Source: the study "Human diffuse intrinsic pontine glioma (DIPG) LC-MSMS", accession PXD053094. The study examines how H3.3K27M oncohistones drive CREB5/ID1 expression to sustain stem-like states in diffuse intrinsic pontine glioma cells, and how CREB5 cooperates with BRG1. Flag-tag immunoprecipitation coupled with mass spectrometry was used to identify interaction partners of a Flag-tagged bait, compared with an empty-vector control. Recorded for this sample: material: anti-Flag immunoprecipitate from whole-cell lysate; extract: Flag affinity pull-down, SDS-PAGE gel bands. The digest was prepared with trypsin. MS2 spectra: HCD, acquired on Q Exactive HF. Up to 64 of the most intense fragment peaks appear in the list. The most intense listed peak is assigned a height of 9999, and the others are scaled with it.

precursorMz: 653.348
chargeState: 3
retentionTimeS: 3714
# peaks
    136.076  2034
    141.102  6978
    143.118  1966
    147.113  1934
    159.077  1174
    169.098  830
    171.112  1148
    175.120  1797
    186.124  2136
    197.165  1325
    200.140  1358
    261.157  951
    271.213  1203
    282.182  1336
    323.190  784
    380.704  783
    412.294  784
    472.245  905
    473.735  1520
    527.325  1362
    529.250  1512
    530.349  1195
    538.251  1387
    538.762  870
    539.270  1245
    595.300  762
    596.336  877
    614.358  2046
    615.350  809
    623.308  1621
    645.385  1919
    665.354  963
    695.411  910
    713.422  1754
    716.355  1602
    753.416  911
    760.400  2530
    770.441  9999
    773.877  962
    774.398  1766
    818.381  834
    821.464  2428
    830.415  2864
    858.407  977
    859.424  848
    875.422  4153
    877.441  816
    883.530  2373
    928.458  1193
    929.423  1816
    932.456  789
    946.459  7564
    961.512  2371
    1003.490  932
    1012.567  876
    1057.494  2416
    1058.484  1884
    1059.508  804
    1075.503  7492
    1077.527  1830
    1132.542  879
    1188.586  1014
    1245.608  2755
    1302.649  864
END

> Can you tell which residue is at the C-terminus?
Residue: lysine (K).

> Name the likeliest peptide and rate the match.
(+57.02)-KILDSVGIEADDDRLNK, highly likely, 90%

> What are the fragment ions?
141.102 (b(2)-H2O++) | 143.118 (internal GI-CO) | 147.113 (y(1)) | 171.112 (internal GI) | 186.124 (b(1)) | 261.157 (y(2)) | 271.213 (a(2)) | 282.182 (b(2)-NH3) | 323.190 (y(5)++) | 380.704 (y(6)++) | 412.294 (b(3)) | 473.735 (y(8)++) | 527.325 (b(4)) | 529.250 (y(9)-H2O++) | 530.349 (y(4)) | 538.251 (y(9)++) | 596.336 (b(5)-H2O) | 614.358 (b(5)) | 623.308 (y(11)++) | 695.411 (b(6)-H2O) | 713.422 (b(6)) | 716.355 (y(13)++) | 753.416 (b(7)-NH3) | 760.400 (y(6)) | 770.441 (b(7)) | 773.877 (y(14)++) | 830.415 (y(15)++) | 858.407 (y(7)-NH3) | 875.422 (y(7)) | 883.530 (b(8)) | 928.458 (y(8)-H2O) | 929.423 (y(8)-NH3) | 946.459 (y(8)) | 1012.567 (b(9)) | 1057.494 (y(9)-H2O) | 1058.484 (y(9)-NH3) | 1075.503 (y(9)) | 1188.586 (y(10)) | 1245.608 (y(11))

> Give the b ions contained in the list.
b1, b3, b4, b5, b6, b7, b8 and b9.

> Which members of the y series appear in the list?
y1, y2, y4, y5, y6, y7, y8, y9, y10, y11, y13, y14 and y15.

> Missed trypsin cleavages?
Cleavage did not occur after K1 and R14; the total is 2.

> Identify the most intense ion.
The ion b(7) gives the peak at m/z 770.441; it corresponds to the first 7 residues (KILDSVG), charge 1+.